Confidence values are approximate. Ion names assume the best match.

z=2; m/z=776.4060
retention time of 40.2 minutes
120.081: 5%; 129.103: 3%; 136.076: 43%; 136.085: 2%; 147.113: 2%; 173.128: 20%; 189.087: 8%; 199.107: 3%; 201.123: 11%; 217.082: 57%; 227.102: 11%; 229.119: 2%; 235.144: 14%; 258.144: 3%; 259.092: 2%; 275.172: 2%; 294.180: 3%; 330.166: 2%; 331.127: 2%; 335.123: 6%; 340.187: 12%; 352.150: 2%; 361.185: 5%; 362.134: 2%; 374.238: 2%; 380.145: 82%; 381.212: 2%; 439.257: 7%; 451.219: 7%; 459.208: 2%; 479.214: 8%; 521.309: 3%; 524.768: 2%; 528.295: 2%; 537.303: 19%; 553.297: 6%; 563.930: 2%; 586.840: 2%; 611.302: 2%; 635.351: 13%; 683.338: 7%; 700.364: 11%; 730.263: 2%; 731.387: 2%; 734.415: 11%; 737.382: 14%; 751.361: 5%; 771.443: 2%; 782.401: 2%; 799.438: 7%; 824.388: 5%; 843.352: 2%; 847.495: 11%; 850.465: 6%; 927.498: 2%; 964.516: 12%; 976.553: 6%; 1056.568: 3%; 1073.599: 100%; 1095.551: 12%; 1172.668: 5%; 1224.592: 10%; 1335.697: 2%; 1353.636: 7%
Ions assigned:
147.113  y(1)+
275.172  y(2)+
374.238  y(3)+
521.309  y(4)+
635.351  y(5)+
734.415  y(6)+
976.553  y(8)+
1073.599  y(9)+
537.303  y(9)++
1172.668  y(10)+
586.840  y(10)++
217.082  b(2)+
380.145  b(3)+
479.214  b(4)+
129.103  y(1)-H2O+
258.144  y(2)-NH3+
1056.568  y(9)-NH3+
528.295  y(9)-H2O++
362.134  b(3)-H2O+
189.087  a(2)+
352.150  a(3)+
451.219  a(4)+
199.107  PE-CO internal
227.102  PE internal
340.187  PEI internal
361.185  VNF internal
439.257  VPEI internal
553.297  PEIVN internal
700.364  PEIVNF internal
120.081  Imm-F
136.076  Imm-Y
Top hit: SEYVPEIVNFVQK (secure, 99%)
Formula: C72H110N16O22; Protein: Cysteine--tRNA ligase, cytoplasmic (CARS1, P49589)

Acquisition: The biological material was derived from Homo sapiens. MS2 fragmentation method: HCD.